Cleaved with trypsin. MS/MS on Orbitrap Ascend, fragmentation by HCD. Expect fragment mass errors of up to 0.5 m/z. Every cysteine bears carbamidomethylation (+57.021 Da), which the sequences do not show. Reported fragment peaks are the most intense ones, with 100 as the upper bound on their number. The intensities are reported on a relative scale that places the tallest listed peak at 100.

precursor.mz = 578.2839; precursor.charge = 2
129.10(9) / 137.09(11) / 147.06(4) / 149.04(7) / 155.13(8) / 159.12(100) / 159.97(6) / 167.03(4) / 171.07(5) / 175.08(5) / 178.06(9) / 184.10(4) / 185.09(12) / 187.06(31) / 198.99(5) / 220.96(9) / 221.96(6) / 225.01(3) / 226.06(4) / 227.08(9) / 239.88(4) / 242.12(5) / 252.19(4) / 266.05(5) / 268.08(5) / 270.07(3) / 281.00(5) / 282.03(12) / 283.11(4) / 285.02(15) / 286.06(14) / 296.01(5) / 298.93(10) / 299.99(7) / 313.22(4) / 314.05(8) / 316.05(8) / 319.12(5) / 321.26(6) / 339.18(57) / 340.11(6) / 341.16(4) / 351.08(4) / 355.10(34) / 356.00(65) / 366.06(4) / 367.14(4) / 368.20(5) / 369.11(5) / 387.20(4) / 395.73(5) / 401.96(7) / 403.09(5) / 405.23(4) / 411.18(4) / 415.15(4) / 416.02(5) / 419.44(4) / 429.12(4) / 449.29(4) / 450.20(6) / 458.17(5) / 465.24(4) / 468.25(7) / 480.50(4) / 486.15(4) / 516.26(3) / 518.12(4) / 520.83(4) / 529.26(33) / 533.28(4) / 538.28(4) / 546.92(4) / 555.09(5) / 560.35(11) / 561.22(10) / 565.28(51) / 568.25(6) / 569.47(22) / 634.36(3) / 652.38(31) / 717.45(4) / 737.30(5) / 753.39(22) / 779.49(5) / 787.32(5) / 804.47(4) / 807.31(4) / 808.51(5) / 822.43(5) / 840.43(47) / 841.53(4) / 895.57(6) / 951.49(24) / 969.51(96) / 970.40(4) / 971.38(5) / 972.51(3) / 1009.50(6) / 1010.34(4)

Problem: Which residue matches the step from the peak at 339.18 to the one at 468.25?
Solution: Spacing 129.07 -> glutamate (E), residue mass 129.04.

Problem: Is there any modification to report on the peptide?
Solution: Yes, it bears a heavy SILAC label on K11.

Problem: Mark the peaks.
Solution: y1 = 155.13, y2 = 242.12, y3 = 339.18, y4 = 468.25, y5 = 565.28, y6 = 652.38, y7 = 753.39, y8 = 840.43, y9 = 969.51, b2 = 187.06, b3 = 316.05, y1-H2O = 137.09, y6-H2O = 634.36, y8-H2O = 822.43, y9-H2O = 951.49, b5-H2O = 486.15, a2 = 159.12, precursor-H2O++ = 569.47, y8 13C = 841.53, y9 13C = 970.40

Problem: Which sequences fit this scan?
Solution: SVESTSPEPSK[Label:13C(6)15N(2)] (99%)

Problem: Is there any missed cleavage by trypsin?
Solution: Missed cleavages: none.

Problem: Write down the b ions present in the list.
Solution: b2 and b3.